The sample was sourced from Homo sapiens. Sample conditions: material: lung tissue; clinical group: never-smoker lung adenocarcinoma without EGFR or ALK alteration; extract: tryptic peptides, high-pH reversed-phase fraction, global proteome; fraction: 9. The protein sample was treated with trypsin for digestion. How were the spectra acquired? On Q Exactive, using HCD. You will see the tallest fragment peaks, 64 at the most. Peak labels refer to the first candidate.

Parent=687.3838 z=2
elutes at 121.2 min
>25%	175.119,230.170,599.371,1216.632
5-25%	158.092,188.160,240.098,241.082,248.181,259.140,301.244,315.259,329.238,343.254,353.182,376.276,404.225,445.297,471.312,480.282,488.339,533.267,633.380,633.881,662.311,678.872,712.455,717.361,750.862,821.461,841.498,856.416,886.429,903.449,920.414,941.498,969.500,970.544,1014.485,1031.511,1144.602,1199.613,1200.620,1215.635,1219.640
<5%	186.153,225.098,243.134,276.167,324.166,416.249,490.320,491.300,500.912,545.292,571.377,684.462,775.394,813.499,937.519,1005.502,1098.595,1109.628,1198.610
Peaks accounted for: y1-NH3+ (158.092), y1+ (175.119), tag ion (230.170), y2-NH3+ (259.140), y2+ (276.167), a1+ (315.259), b1+ (343.254), y3+ (404.225), b2+ (471.312), y4+ (533.267), a3+ (571.377), b3+ (599.371), y5+ (662.311), precursor-NH3++ (678.872), a4+ (684.462), b4+ (712.455), y6+ (775.394), a5+ (813.499), b5+ (841.498), y7-NH3+ (886.429), y7+ (903.449), b6+ (970.544), y8-NH3+ (1014.485), y8+ (1031.511), b7+ (1098.595)
Rank 1: (tmt)-LQQLEEQTR
Confidence in the match: very strong, 99%
Chemical formula: C55[13C]4H101N16[15N]O20; Theoretical neutral mass: 1372.7513 Da; Share of listed intensity explained: 53%; Cleavages seen: 8 of 8; From protein: Bridging integrator 3 (BIN3, Q9NQY0); Residues: 31-39; Neutral mass: 1372.753 Da; Order taken from the database: none